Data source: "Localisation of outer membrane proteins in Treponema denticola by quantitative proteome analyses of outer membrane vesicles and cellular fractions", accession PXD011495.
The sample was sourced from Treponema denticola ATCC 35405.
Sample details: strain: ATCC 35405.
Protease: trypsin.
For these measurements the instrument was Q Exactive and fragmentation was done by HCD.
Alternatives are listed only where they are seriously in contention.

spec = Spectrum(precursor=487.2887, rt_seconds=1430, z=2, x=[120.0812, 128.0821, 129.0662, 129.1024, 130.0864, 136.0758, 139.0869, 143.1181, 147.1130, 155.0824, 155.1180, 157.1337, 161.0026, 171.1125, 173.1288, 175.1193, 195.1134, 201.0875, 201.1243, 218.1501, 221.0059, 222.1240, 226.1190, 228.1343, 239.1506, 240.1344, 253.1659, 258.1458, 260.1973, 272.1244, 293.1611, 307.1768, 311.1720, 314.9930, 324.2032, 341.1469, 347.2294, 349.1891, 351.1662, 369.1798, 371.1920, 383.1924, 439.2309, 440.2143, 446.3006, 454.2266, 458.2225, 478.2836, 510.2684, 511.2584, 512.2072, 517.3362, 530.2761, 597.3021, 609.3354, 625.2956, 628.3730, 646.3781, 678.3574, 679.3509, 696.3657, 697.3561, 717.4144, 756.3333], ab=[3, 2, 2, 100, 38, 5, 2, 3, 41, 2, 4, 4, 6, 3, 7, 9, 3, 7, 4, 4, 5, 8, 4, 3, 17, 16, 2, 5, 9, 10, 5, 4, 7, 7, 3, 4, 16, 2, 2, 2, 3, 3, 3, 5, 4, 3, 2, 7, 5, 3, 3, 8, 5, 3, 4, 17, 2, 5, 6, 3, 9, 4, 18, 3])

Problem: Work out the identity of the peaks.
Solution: 147.1130 = y1 | 260.1973 = y2 | 347.2294 = y3 | 446.3006 = y4 | 517.3362 = y5 | 646.3781 = y6 | 717.4144 = y7 | 129.1024 = y1-H2O | 130.0864 = y1-NH3 | 628.3730 = y6-H2O | 239.1506 = b2-H2O | 240.1344 = b2-NH3 | 311.1720 = b3-NH3 | 439.2309 = b4-H2O | 440.2143 = b4-NH3 | 510.2684 = b5-H2O | 609.3354 = b6-H2O | 696.3657 = b7-H2O | 697.3561 = b7-NH3 | 478.2836 = precursor-H2O^2+ | 143.1181 = int(AV-CO) | 171.1125 = int(AV) | 173.1288 = int(SI-CO) | 201.0875 = int(AE) | 201.1243 = int(SI) | 258.1458 = int(AVS) | 272.1244 = int(AEA) | 371.1920 = int(AEAV)

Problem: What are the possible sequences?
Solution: {"QKAEAVSIK": "99%"}

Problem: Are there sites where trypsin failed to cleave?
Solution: It contains 1, located after K2.

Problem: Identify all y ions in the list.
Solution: y1, y2, y3, y4, y5, y6 and y7.

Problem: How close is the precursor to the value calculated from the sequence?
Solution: Theory gives m/z 487.2875; the error is then +2.5 ppm.

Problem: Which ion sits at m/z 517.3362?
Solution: m/z 517.3362 = y5; the last 5 residues (AVSIK), charge 1+.